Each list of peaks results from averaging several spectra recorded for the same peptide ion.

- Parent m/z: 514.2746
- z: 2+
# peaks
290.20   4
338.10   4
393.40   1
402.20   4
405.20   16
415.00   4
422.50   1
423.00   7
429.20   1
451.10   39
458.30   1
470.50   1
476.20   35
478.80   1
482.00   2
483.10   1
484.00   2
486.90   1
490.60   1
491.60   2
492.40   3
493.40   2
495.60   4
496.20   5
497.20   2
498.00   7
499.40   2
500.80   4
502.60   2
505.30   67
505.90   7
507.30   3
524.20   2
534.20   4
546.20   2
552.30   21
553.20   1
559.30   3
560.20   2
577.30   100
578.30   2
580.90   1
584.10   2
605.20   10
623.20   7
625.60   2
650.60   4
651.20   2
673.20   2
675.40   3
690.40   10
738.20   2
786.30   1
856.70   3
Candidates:
- Q[-17.0265]LLLTADDR | 99%
PTMs: cyclisation to pyroglutamate on Q1
Elemental formula: C44H74N12O16
Matched intensity: 77%
Bonds covered: 6 of 8
Source protein: Fructose-bisphosphate aldolase A (Aldoa, P05065)
Stretches of unproven order: Q1-L2, D8-R9
Peak assignments: y2 (290.20); b3 (338.10); y7++ (402.20); y3 (405.20); b4 (451.10); y4 (476.20); precursor-H2O++ (505.30); b5-H2O (534.20); b5 (552.30); b5 iso1 (553.20); y5-H2O (559.30); y5 (577.30); y5 iso1 (578.30); b6-H2O (605.20); b6 (623.20); y6 (690.40)

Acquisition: The analysed material came from Rattus norvegicus. Dissociation method: CID. Fragment tolerance: 0.5 m/z.